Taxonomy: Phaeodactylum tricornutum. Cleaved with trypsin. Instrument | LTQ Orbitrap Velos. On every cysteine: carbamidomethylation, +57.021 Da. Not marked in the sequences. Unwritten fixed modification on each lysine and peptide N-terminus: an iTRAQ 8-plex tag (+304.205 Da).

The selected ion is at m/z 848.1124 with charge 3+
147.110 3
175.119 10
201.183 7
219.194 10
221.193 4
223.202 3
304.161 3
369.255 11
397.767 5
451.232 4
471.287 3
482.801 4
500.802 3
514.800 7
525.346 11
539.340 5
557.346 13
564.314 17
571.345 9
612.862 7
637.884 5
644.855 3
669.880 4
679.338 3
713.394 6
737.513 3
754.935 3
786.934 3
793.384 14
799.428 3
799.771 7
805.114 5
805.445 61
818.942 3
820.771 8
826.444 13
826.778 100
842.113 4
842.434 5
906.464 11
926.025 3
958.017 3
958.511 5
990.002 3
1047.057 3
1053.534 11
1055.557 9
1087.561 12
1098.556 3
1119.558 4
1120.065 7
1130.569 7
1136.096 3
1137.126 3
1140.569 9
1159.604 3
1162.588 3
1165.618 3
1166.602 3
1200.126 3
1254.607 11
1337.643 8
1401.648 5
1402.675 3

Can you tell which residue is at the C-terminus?
R, that is, arginine.

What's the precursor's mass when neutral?
A neutral mass of 2541.315 Da follows from (m/z − 1.00728) × 3.

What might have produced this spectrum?
KGM[+15.9949]SIM[+15.9949]NSFINDIFER
Probability correct: 0.99

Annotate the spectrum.
prec-CH4SO+++ = 826.778, y4 = 564.314, y6 = 793.384, y10 = 1254.607, y7 = 906.464, y8 = 1053.534, b1++ = 369.255, y1 = 175.119, y9 = 1140.569, b5++ = 571.345, y11-CH4SO = 1337.643, b4++ = 514.800, y11 = 1401.648, prec-NH3+++ = 842.434, b2++ = 397.767, prec-H2O+++ = 842.113, y3 = 451.232, b9++ = 818.942, b12++ = 990.002, b3++ = 471.287, b6++ = 644.855, b1 = 737.513, y2 = 304.161, y5 = 679.338

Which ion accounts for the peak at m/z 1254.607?
Ion y10 is the peak at m/z 1254.607: the last 10 residues (NSFINDIFER), charge 1+.